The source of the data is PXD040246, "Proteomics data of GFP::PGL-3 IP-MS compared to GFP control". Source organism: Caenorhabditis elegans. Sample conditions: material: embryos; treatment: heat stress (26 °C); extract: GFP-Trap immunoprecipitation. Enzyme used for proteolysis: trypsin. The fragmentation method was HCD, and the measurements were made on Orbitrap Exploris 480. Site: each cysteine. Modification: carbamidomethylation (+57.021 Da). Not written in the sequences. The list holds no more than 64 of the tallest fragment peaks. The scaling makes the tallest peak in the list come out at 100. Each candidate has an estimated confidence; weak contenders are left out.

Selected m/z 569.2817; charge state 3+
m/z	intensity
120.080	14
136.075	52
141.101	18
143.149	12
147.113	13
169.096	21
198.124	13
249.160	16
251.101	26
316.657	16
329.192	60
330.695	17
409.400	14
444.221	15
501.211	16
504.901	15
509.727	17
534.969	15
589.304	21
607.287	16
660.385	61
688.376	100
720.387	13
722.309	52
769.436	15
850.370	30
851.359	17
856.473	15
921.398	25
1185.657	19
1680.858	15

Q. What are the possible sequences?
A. IFRN[Deamidated]GVPAQDYDGPR
Chance of being right: 0.90

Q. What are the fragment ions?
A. 120.080 = imm. F, 136.075 = imm. Y, 141.101 = int(PA-CO), 169.096 = int(PA), 329.192 = y3, 444.221 = y4, 501.211 = y9-NH3 2+, 509.727 = y9 2+, 589.304 = b5, 607.287 = y5, 660.385 = a6, 688.376 = b6, 722.309 = y6, 850.370 = y7, 856.473 = b8, 921.398 = y8